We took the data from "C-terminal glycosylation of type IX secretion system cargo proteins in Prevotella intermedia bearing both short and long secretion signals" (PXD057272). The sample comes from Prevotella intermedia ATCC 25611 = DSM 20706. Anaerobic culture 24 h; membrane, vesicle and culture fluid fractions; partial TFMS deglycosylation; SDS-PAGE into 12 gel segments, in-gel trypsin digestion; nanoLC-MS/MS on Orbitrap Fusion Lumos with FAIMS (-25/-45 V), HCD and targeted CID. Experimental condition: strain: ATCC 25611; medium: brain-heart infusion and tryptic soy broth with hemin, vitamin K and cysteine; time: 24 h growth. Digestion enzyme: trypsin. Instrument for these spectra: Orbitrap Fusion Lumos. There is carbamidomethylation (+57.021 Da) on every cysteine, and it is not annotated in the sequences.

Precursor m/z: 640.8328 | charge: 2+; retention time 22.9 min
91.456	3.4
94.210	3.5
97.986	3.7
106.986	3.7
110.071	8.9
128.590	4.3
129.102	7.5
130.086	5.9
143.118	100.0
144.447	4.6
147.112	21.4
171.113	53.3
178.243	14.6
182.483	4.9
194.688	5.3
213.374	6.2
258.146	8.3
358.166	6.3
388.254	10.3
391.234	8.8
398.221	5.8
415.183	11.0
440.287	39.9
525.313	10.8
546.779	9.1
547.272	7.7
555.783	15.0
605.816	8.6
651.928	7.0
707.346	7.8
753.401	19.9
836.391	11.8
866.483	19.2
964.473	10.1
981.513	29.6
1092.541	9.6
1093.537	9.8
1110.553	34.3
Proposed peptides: {"AVEDLNNHLQK": "99%"}
Modified residues: none | Chemical formula: C54H89N17O19 | Mass error: -0.8 ppm | Bond coverage: 7 of 10 | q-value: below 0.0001 | Observed mass: 1279.651 Da | Order taken from the database: A1-V2, L9-Q10
Ions assigned: 110.071: imm. H | 129.102: y1-H2O | 130.086: y1-NH3 | 143.118: a2 | 147.112: y1 | 171.113: b2 | 258.146: y2-NH3 | 388.254: y3 | 415.183: b4 | 525.313: y4 | 546.779: y9-H2O(2+) | 547.272: y9-NH3(2+) | 555.783: y9(2+) | 753.401: y6 | 866.483: y7 | 964.473: y8-NH3 | 981.513: y8 | 1092.541: y9-H2O | 1093.537: y9-NH3 | 1110.553: y9